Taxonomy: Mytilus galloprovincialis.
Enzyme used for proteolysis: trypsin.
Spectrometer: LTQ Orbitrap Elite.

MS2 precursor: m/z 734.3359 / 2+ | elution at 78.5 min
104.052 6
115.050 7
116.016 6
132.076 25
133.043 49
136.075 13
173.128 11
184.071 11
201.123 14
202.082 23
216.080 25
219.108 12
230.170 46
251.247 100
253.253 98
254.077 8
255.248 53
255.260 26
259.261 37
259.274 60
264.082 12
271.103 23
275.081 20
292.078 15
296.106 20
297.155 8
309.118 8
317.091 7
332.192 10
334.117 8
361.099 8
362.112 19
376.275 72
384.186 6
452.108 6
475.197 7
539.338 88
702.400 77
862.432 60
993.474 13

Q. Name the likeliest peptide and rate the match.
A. ISNC[+57.0215]MC[+57.0215]YYK[+229.1629] (high, 99%)

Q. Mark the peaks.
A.
y2: 539.338
y3: 702.400
y1: 376.275
y4: 862.432
imm C(cam): 133.043
tag ion: 230.170
internal SNC[+57.0215]: 362.112
b2: 201.123
imm Y: 136.075
y5: 993.474
a2: 173.128
b3-18: 297.155
b4: 475.197
internal C[+57.0215]MC[+57.0215]: 452.108
imm M: 104.052

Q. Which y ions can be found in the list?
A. y1, y2, y3, y4 and y5.

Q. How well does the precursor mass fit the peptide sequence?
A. Calculated m/z 734.3352 implies an error of +0.9 ppm.

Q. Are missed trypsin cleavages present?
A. Zero missed sites.

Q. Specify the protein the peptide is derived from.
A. C-type lectin domain-containing protein (AM593_09608, A0A3L5TU96), residues 115 to 123; number of other genes with the same peptide: 1.